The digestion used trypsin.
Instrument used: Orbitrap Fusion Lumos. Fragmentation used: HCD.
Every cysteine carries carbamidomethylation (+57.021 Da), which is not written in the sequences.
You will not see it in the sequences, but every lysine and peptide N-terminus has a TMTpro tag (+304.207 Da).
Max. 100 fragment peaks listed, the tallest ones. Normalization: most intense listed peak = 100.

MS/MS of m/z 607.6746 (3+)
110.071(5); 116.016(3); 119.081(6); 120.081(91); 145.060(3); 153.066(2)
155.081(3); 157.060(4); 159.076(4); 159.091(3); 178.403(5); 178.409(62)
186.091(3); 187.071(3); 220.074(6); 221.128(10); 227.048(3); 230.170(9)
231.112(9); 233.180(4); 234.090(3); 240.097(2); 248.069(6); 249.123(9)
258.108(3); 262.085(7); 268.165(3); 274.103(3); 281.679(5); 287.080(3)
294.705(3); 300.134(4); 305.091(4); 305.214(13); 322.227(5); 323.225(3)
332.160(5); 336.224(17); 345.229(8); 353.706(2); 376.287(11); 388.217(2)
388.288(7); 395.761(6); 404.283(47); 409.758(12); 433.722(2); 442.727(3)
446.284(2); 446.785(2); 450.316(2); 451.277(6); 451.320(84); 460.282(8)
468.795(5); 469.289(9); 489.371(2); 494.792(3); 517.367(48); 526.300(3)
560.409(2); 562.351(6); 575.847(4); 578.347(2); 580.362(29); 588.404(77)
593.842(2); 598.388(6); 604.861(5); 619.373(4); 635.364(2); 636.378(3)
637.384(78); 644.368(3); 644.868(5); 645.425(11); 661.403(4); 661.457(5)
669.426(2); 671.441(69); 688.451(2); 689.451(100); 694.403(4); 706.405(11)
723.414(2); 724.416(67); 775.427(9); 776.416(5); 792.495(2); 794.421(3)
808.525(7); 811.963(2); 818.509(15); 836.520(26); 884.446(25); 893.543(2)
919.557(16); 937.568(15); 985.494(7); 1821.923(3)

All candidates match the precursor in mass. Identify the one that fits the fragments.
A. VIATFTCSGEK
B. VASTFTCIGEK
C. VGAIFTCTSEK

A, peptide VIATFTCSGEK. Matched b and y ion counts: 13 for A, 5 for B and 6 for C.

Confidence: near certain
Annotation:
ion	m/z
y1	451.320
y2	580.362
y3	637.384
y4	724.416
y5	884.446
y5++	442.727
y6	985.494
b1	404.283
b2	517.367
b3	588.404
b4	689.451
b5	836.520
b6	937.568
y2-H2O	562.351
y2-H2O++	281.679
y3-H2O	619.373
y4-H2O	706.405
y4-H2O++	353.706
y5-H2O++	433.722
b4-H2O	671.441
b5-H2O	818.509
b6-H2O	919.557
a1	376.287
a2	489.371
a3	560.409
a4	661.457
a5	808.525
internal-SG	145.060
internal-GE-CO	159.076
internal-GE	187.071
internal-CS-CO	220.074
internal-TF-CO	221.128
internal-TF-H2O	231.112
internal-TC-CO	234.090
internal-CS	248.069
internal-TF	249.123
internal-TC	262.085
internal-SGE	274.103
internal-CSG-H2O	287.080
internal-CSG	305.091
immonium F	120.081
tag ion	305.214